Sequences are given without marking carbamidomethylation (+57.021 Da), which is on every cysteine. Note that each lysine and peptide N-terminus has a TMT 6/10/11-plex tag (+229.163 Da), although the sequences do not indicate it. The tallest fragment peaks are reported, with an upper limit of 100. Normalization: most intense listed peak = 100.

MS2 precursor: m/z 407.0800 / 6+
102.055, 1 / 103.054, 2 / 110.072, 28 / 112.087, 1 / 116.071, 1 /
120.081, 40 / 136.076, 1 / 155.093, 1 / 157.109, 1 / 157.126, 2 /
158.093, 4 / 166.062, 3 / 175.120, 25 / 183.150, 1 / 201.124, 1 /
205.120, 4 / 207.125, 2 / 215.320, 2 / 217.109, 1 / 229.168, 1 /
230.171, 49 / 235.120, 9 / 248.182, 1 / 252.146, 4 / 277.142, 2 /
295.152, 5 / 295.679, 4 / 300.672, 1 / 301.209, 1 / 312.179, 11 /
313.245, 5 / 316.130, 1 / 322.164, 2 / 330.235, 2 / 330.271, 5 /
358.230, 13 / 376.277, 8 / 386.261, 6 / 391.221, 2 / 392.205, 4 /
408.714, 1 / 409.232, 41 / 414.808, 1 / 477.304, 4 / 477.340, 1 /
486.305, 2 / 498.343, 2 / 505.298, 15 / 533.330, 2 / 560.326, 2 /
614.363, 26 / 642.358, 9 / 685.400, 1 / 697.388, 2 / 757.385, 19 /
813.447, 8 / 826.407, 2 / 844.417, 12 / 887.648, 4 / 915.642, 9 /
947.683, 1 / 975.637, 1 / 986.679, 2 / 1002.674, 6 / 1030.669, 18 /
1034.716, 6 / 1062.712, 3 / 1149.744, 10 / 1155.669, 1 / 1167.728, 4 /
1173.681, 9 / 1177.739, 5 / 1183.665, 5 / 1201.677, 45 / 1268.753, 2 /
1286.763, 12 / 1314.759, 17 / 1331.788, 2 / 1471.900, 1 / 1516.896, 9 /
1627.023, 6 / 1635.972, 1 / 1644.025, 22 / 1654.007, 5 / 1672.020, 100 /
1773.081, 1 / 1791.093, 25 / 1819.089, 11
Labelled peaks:
- 175.120: y1 +R
- 312.179: y2 +H
- 409.232: y3 +P
- 205.120: y3^2+
- 358.230: b1 +Q
- 505.298: b2 +F
- 642.358: b3 +H
- 757.385: b4 +D
- 844.417: b5 +S
- 1201.677: b6 +K
- 1314.759: b7 +I
- 1672.020: b8 +K
- 1819.089: b9 +F
- 157.109: y1-H2O
- 158.093: y1-NH3
- 295.152: y2-NH3
- 391.221: y3-H2O
- 392.205: y3-NH3
- 826.407: b5-H2O
- 1183.665: b6-H2O
- 1654.007: b8-H2O
- 330.235: a1
- 477.304: a2
- 614.363: a3
- 1173.681: a6
- 1286.763: a7
- 1644.025: a8
- 1791.093: a9
- 207.125: internal-PH-CO
- 235.120: internal-PH
- 560.326: internal-DSK
- 697.388: internal-HDSK
- 915.642: internal-SKIK
- 110.072: imm. H
- 112.087: imm. R-NH3
- 120.081: imm. F
- 230.171: cleaved tag
Rank 1: QFHDSKIKFPLPHR, 99%
Mods: only the fixed ones; Molecular formula: C106[13C]12H184N27[15N]3O25; Monoisotopic mass: 2436.4363 Da; Error: +0.0 ppm; Protein's organism: Homo sapiens; Measured neutral mass: 2436.436 Da

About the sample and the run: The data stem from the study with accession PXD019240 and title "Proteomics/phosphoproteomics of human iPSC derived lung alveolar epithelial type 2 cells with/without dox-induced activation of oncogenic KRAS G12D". Organism of origin: Homo sapiens. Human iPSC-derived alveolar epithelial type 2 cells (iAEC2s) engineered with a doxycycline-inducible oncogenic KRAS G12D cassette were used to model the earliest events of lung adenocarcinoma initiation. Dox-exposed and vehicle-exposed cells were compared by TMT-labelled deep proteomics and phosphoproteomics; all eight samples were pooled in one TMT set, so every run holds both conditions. Recorded for this sample: strain: iPSC line with NKX2-1 GFP and SFTPC tdTomato reporters; material: iPSC-derived alveolar epithelial type 2 cells; genotype: doxycycline-inducible KRAS G12D in AAVS1; extract: whole proteome; tmt mix: doxycycline vs vehicle. Digestion: trypsin. The instrument used was Q Exactive HF-X. Where isotope peaks gave a fragment's charge, it was converted to its singly charged m/z.